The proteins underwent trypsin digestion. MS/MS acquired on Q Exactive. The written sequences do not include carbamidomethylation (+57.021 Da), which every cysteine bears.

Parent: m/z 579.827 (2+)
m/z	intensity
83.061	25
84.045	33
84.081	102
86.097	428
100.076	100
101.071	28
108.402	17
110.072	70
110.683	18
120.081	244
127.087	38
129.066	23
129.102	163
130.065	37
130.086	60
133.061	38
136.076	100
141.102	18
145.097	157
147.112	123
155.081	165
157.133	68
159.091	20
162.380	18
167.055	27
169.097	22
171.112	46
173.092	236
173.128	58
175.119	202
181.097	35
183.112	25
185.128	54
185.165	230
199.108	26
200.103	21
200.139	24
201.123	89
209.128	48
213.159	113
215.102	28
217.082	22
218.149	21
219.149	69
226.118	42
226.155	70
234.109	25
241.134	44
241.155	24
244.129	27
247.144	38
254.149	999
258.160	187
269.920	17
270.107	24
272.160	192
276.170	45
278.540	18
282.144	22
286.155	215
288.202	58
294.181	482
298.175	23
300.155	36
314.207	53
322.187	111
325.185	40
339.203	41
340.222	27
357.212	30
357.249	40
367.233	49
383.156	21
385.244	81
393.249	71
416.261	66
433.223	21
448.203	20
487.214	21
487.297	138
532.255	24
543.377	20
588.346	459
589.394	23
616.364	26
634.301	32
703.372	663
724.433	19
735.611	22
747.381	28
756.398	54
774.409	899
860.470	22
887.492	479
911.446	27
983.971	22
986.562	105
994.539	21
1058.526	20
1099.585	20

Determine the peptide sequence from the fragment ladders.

Converting the precursor at m/z 579.827 (2+) to neutral mass gives 1157.639 Da.

y ions in order from the C-terminus, measured from water plus a proton (19.018):
y1 175.119: +156.101 = R
y2 288.202: +113.083 = L/I
y3 416.261: +128.059 = Q
y4 487.297: +71.036 = A
y5 588.346: +101.049 = T
y6 703.372: +115.026 = D
y7 774.409: +71.037 = A
y8 887.492: +113.083 = L/I
y9 986.562: +99.070 = V
MH+ minus the last y ion: 172.08 = perhaps A + T (order unknown)

b ladder, read from the N-terminal end, beginning with a proton (1.007):
b2 173.092: +172.085 = perhaps A + T (order unknown)
b3 272.160: +99.068 = V
b4 385.244: +113.084 = L/I

So far the sequence reads [gap 172.085]VLADTAQLR, with masses in place of the unread parts. Each L may be isoleucine.

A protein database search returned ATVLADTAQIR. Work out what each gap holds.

172.085: AT, 172.085 by calculation
Calculated mass 1157.640 Da; observed 1157.639 Da.

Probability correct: 0.99
Ion assignments: 175.119 (y1), 288.202 (y2), 416.261 (y3), 487.297 (y4), 588.346 (y5), 703.372 (y6), 774.409 (y7), 887.492 (y8), 986.562 (y9), 173.092 (b2), 272.160 (b3), 385.244 (b4), 756.398 (y7-H2O), 155.081 (b2-H2O), 254.149 (b3-H2O), 367.233 (b4-H2O), 145.097 (a2), 357.249 (a4), 157.133 (internal LA-CO), 173.128 (internal TV-CO), 183.112 (internal TV-H2O), 185.128 (internal LA), 185.165 (internal VL-CO), 200.103 (internal AQ), 201.123 (internal TV), 213.159 (internal VL), 217.082 (internal DT), 300.155 (internal LAD), 314.207 (internal TVL), 84.045 (imm(Q-NH3)), 86.097 (imm(L/I)), 101.071 (imm(Q))